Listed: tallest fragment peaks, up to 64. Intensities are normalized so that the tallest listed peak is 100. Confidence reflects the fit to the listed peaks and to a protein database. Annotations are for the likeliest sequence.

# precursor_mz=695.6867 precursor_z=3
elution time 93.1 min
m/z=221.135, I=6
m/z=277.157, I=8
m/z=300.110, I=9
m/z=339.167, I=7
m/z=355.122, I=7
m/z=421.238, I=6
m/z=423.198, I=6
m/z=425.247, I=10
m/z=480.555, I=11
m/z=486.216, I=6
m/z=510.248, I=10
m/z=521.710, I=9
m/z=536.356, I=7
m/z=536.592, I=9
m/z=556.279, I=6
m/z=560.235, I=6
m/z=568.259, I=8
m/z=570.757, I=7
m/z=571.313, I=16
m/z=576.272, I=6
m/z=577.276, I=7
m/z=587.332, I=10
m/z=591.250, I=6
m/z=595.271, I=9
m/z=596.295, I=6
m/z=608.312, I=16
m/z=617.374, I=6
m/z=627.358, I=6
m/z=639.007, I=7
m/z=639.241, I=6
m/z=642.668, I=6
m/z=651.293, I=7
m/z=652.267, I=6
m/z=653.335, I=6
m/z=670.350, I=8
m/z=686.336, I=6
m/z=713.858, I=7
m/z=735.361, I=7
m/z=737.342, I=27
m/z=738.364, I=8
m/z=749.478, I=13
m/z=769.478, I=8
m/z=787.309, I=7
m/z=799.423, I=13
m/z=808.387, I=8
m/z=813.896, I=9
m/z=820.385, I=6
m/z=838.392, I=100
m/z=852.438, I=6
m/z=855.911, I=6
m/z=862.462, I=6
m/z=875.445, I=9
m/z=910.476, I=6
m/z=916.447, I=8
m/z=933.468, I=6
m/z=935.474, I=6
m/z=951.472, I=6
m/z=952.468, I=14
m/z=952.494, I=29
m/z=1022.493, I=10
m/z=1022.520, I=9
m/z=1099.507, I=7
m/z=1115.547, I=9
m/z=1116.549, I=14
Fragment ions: b4-H2O (425.25), int. LEQD (486.22), b5 (571.31), y5 (608.31), b6 (686.34), y6 (737.34), b7 (799.42), y7-H2O (820.39), y7 (838.39), b8-H2O (852.44), y8-H2O (933.47), y8 (951.47), b10-H2O (1116.55)
Leading candidate: SLLEQDLATYITEC[Propionamide]SSLK
Confidence: probable
Mods: propionamide on C14
Bond coverage: 7 of 17
Species: Homo sapiens
Order not fixed by the main ion series: S1-Q5, A8-Y10, C14-K18

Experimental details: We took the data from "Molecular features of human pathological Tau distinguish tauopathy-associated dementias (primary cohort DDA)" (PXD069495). The sample comes from Homo sapiens. Sample details: material: cerebral cortex; clinical group: chronic traumatic encephalopathy; extract: sarkosyl-insoluble fraction. The protease used was trypsin. The experiment used timsTOF Pro as its mass spectrometer.